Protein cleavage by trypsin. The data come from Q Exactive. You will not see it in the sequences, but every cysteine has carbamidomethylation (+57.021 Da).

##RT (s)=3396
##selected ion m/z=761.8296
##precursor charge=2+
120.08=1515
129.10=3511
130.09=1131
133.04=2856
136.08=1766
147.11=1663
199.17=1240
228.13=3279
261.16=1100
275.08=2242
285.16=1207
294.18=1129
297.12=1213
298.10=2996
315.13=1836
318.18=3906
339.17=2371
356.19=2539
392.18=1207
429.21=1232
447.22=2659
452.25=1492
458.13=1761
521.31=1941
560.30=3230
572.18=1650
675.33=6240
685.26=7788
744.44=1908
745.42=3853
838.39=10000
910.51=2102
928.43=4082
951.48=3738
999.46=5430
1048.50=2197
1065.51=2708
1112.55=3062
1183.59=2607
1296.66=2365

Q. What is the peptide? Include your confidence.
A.
  [Gln->pyro-Glu]-QDACNLYDLEGNK [0.99]

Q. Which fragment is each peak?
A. y1-H2O 129.10, y1-NH3 130.09, immonium C(cam) 133.04, immonium Y 136.08, y1 147.11, internal NL 228.13, y2 261.16, internal CN 275.08, b3 298.10, y3 318.18, internal LYD 392.18, y4-H2O 429.21, y4 447.22, b4 458.13, y5 560.30, b5 572.18, y6 675.33, b6 685.26, y7 838.39, y8 951.48, y9-NH3 1048.50, y9 1065.51